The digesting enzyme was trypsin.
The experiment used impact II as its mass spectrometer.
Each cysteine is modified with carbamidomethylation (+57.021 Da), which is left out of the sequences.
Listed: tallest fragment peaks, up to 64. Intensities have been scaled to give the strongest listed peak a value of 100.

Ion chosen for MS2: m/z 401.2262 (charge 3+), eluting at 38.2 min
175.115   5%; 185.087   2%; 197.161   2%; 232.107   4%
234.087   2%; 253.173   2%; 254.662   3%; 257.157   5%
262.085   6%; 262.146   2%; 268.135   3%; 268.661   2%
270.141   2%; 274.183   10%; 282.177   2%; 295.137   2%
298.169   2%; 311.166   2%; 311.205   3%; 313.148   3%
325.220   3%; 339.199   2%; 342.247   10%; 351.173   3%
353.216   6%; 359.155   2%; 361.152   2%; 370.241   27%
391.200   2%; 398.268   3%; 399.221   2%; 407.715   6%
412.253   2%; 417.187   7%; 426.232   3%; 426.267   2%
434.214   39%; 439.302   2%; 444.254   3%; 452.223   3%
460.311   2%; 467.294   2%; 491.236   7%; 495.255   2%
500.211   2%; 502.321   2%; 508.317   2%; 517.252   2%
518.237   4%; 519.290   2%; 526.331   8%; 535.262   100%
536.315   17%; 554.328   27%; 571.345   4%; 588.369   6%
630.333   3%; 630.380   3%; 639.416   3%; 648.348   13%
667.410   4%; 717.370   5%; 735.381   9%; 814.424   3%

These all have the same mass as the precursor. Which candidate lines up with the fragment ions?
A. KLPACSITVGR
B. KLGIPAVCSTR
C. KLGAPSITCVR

C

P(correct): 99%
Marked peaks: [(175.12, "y1"), (274.18, "y2"), (434.21, "y3"), (535.26, "y4"), (268.14, "y4^2"), (648.35, "y5"), (735.38, "y6"), (370.24, "b4"), (467.29, "b5"), (554.33, "b6"), (667.41, "b7"), (257.16, "y2-NH3"), (417.19, "y3-NH3"), (517.25, "y4-H2O"), (518.24, "y4-NH3"), (630.33, "y5-H2O"), (717.37, "y6-H2O"), (814.42, "y7-H2O"), (407.72, "y7-H2O^2"), (282.18, "b3-NH3"), (353.22, "b4-NH3"), (536.32, "b6-H2O"), (268.66, "b6-H2O^2"), (342.25, "a4"), (439.30, "a5"), (526.33, "a6"), (639.42, "a7"), (262.09, "TC internal"), (313.15, "GAPS internal"), (339.20, "LGAP internal"), (361.15, "TCV internal"), (399.22, "PSIT internal")]